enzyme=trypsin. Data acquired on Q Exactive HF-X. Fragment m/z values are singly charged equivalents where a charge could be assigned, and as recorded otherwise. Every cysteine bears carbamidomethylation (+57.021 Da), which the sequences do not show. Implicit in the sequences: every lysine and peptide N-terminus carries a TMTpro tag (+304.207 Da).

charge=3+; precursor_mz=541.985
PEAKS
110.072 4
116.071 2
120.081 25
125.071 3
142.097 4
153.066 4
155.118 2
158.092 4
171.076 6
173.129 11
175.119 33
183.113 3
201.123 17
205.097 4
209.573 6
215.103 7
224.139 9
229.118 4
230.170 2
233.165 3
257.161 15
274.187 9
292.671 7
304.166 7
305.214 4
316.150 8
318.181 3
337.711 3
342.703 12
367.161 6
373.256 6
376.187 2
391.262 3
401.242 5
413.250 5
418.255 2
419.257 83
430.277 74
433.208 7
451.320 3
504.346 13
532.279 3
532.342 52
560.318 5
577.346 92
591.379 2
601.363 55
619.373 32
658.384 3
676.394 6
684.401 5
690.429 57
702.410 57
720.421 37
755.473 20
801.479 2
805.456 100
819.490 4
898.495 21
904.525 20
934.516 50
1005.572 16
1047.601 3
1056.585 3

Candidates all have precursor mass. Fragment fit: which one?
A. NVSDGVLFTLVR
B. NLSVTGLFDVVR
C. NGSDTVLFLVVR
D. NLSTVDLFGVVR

Option D: NLSTVDLFGVVR. A count of matched b and y ions gives 3 for A, 10 for B, 4 for C and 16 for D.

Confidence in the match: 0.99
Peaks accounted for: {"805.456": "y7", "577.346": "y5", "419.257": "b1", "430.277": "y4", "702.410": "b4-H2O", "690.429": "y6", "601.363": "b3-H2O", "532.342": "b2", "934.516": "b6", "720.421": "b4", "175.119": "y1", "619.373": "b3", "120.081": "immonium F", "904.525": "y8", "201.123": "internal-LS", "1005.572": "y9", "257.161": "y2-NH3", "504.346": "a2", "173.129": "internal-LS-CO", "274.187": "y2", "316.150": "internal-TVD", "433.208": "internal-DLFG", "215.103": "internal-VD", "304.166": "internal-FGV", "373.256": "y3", "560.318": "y5-NH3", "413.250": "y4-NH3", "401.242": "internal-LSTV", "305.214": "whole tag", "158.092": "y1-NH3", "229.118": "internal-DL", "205.097": "internal-FG", "819.490": "b5", "183.113": "internal-LS-H2O", "1047.601": "b7", "391.262": "a1", "318.181": "internal-LFG", "591.379": "a3", "801.479": "b5-H2O", "376.187": "internal-DLF"}